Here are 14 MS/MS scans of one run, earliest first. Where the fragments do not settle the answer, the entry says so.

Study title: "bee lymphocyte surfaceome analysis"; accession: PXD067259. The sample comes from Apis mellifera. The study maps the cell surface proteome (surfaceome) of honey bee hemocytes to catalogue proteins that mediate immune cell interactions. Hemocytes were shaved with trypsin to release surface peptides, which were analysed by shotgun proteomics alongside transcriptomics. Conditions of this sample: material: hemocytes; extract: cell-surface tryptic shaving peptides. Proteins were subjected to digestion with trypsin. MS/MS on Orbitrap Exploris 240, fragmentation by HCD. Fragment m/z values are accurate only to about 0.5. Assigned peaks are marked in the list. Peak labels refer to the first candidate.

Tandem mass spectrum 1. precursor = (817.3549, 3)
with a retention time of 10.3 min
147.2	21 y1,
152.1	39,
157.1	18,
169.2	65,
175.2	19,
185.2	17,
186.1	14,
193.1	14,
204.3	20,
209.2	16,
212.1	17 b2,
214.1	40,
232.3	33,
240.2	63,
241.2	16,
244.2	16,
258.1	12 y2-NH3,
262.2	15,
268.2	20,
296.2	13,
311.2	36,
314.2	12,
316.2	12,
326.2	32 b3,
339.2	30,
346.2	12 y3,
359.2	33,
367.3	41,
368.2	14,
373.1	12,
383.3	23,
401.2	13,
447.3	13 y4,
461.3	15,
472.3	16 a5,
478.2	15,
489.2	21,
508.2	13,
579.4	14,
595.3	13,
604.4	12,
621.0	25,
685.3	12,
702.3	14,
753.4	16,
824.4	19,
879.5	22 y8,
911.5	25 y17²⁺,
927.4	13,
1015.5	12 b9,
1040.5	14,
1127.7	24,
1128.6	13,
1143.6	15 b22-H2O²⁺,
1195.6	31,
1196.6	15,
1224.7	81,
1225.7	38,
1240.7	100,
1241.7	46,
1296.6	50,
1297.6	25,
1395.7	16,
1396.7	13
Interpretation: NPNSSEQEELNGSNASTDETAQK - 90%

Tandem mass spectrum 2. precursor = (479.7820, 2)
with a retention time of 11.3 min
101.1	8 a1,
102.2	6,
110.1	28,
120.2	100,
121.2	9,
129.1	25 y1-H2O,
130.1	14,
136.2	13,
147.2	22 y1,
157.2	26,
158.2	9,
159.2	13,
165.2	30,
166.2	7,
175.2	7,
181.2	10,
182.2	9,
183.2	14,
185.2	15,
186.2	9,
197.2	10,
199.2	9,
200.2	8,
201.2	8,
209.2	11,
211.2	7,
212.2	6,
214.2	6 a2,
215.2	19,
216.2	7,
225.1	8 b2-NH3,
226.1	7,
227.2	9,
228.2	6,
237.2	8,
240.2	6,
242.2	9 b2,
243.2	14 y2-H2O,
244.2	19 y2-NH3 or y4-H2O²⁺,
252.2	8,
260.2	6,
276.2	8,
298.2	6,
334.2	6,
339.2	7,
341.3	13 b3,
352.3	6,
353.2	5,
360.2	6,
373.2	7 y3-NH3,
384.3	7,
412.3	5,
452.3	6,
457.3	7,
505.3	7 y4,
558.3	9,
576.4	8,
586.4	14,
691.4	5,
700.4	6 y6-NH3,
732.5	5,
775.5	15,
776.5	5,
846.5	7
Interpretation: KIVLDENK - 50%; else DKDQVLIK - 5%

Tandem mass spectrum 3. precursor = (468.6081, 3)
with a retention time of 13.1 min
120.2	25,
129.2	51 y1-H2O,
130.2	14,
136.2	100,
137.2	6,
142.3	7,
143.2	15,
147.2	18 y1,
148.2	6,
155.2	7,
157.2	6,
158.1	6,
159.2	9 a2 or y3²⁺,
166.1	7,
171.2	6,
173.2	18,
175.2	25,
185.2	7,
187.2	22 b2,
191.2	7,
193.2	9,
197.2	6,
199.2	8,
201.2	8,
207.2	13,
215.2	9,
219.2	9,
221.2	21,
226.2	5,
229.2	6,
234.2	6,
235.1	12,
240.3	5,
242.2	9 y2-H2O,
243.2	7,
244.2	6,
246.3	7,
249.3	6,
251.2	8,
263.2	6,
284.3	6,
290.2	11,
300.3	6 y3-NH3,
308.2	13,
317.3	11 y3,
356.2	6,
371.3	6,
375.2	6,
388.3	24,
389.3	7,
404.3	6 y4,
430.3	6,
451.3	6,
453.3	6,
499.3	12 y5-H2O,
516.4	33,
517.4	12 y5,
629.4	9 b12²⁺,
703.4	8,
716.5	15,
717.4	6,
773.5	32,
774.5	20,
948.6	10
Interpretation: VSKIDSEKLSGIK - 90%

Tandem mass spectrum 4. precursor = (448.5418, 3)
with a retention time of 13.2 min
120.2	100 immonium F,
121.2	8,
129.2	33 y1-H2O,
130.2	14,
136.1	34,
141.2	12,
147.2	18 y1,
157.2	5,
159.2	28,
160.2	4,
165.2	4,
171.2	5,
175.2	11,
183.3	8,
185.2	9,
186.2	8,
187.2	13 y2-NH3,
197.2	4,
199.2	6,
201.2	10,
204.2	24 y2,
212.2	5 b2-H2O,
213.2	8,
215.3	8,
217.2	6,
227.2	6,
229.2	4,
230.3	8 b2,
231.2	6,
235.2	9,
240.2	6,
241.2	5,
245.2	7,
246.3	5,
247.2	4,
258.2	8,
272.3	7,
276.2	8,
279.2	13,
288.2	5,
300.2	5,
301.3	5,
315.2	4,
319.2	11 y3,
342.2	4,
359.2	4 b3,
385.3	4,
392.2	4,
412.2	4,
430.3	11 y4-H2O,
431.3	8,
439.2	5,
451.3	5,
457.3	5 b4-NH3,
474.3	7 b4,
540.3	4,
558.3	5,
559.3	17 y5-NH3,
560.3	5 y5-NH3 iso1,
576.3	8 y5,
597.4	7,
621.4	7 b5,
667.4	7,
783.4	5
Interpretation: TKEDFFQEDGK - 99%

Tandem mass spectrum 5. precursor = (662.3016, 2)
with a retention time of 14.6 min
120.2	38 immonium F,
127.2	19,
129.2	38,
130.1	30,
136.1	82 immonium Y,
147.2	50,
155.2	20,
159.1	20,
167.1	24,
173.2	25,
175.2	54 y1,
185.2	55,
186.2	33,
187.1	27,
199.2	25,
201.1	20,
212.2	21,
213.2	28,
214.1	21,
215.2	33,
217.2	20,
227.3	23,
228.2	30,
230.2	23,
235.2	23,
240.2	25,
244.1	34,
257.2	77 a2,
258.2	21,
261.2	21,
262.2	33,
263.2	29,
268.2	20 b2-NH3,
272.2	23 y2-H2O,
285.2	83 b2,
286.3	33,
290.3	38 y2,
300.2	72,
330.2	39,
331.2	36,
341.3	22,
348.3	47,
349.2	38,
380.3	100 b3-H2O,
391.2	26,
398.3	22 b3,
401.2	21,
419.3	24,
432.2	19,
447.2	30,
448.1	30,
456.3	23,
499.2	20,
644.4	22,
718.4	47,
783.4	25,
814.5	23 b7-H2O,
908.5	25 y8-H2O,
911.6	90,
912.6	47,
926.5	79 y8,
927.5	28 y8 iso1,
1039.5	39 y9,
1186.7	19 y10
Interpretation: HFLPSSYSDDR - 90%

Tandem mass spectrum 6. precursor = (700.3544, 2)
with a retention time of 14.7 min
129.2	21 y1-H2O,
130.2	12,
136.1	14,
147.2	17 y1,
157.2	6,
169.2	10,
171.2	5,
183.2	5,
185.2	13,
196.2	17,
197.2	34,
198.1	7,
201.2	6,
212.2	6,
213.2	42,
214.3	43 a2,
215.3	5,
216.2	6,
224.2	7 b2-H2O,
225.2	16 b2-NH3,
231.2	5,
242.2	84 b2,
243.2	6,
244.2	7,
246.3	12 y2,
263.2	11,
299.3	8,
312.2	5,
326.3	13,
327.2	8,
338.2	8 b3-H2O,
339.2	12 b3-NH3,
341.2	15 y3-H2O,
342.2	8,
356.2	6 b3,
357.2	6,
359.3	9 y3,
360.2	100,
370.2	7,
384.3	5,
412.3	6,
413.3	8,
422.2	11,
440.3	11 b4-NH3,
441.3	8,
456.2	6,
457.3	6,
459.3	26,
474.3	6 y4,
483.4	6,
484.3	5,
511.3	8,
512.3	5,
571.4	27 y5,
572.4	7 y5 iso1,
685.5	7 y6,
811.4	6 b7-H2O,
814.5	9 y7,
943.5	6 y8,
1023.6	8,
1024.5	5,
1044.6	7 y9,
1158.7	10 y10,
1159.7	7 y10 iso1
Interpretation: QINTEENPDIVK - 99%

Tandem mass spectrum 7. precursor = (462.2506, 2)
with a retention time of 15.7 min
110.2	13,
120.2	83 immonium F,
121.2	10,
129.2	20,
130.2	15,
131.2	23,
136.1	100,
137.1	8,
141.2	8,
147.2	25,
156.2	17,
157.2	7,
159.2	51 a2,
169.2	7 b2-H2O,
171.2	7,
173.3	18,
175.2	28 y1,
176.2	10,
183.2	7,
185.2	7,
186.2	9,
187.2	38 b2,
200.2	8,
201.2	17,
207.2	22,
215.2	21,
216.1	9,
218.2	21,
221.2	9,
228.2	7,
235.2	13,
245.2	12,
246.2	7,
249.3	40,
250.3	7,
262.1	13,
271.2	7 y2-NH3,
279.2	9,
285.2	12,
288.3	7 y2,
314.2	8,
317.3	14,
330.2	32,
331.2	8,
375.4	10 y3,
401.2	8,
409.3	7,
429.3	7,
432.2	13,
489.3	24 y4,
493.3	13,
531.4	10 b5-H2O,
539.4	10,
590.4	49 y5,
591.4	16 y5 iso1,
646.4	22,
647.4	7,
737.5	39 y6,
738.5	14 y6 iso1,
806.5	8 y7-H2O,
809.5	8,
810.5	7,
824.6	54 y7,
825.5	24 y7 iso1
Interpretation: VSFTNSIR - 99%

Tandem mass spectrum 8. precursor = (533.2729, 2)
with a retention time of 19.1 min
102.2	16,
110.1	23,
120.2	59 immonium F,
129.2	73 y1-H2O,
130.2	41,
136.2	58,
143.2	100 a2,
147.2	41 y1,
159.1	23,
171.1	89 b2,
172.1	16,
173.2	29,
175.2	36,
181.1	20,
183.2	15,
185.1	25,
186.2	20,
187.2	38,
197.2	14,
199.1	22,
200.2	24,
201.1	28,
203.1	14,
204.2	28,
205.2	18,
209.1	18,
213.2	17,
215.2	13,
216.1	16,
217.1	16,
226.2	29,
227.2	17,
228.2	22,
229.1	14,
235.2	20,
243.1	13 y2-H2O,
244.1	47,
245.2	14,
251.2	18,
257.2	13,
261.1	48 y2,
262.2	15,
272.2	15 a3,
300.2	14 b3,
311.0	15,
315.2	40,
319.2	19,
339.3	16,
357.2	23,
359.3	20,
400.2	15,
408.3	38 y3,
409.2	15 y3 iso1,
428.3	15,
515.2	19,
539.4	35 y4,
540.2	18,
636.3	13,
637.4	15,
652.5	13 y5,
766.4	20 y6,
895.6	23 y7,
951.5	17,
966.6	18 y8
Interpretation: VAENIMFNK - 99%

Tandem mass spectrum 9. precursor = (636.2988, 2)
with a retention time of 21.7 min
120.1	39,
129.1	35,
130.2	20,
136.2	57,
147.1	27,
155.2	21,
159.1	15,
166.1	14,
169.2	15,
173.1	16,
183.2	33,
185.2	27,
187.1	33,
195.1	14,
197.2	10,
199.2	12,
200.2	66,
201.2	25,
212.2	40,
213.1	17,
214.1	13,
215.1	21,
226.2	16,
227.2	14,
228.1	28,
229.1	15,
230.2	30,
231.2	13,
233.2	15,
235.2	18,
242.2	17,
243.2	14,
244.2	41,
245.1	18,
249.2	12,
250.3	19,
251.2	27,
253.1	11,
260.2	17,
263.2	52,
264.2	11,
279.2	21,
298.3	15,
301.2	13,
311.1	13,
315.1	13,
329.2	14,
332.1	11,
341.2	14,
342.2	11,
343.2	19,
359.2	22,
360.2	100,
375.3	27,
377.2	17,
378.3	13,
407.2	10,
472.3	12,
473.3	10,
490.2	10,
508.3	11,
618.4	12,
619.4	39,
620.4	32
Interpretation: no reliable match

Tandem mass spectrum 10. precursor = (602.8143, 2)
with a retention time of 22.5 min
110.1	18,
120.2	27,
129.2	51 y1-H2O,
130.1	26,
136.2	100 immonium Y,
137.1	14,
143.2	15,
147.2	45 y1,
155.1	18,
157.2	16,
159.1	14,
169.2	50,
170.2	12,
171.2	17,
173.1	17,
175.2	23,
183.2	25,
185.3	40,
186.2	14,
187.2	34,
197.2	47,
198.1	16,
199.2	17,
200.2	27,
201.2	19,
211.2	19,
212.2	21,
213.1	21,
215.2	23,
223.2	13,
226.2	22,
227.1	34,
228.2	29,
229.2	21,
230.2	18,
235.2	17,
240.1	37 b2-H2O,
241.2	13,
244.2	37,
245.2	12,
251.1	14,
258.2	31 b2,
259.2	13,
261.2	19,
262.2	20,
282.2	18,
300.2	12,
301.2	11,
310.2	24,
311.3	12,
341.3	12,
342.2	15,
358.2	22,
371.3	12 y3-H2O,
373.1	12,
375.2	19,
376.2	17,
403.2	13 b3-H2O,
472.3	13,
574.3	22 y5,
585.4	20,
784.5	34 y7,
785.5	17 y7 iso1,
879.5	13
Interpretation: EQYPLANIEK - 45%

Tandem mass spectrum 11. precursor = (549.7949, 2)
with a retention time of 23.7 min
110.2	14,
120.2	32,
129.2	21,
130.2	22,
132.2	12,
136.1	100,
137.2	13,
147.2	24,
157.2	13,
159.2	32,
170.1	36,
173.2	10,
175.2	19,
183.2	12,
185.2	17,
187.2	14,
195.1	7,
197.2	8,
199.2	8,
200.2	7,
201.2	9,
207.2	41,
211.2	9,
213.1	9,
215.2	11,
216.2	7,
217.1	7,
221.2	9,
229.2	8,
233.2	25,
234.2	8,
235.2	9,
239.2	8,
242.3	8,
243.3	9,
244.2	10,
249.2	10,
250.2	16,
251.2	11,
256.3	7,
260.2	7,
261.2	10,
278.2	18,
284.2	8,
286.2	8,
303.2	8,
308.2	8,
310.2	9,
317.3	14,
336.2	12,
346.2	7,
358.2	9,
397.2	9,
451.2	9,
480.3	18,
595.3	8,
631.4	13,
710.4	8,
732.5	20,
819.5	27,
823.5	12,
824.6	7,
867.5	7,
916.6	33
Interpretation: none found

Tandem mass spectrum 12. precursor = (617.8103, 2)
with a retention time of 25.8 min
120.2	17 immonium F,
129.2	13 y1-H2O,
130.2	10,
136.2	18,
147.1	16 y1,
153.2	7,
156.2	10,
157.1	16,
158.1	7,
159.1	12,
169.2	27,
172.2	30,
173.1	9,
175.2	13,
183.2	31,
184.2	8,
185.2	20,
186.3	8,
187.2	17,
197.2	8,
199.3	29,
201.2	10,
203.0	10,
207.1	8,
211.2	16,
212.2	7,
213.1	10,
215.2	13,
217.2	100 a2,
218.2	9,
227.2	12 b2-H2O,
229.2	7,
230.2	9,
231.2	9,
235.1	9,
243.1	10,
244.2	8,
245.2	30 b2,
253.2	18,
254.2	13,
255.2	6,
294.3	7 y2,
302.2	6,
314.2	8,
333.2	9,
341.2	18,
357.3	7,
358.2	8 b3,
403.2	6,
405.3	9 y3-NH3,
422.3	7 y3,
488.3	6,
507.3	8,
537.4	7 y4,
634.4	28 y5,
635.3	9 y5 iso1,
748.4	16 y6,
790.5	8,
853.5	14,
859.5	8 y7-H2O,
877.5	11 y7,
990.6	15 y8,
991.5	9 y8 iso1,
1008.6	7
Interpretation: MIIENPDQFK - 99%

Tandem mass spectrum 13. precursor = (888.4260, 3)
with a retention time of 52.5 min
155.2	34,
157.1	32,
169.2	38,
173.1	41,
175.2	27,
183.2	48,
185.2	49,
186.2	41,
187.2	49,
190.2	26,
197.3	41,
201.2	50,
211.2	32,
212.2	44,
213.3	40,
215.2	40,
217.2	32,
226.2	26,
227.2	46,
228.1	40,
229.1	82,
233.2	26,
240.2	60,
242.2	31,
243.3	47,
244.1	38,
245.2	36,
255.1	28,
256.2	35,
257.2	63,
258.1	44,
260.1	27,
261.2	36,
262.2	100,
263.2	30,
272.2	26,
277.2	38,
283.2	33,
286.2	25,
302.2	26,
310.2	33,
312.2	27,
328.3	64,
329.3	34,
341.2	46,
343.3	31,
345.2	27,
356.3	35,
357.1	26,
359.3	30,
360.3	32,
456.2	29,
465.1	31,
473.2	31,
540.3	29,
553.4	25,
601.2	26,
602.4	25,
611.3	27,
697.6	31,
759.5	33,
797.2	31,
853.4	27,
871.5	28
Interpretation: no reliable match

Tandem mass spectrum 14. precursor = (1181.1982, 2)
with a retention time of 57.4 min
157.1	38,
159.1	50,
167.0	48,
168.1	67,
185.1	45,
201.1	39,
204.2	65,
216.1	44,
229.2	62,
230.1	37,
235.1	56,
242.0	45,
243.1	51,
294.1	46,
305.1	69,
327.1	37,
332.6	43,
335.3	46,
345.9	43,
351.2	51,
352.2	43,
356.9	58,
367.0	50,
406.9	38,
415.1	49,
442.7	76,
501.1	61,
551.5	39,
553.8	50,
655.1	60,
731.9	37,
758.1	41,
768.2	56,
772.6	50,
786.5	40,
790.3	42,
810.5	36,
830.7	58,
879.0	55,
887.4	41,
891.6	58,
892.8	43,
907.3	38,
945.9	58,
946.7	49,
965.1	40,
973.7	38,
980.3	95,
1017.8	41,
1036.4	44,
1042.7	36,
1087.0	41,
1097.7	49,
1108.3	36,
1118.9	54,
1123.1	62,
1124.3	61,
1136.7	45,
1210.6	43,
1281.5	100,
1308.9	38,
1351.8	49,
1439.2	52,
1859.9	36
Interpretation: unidentified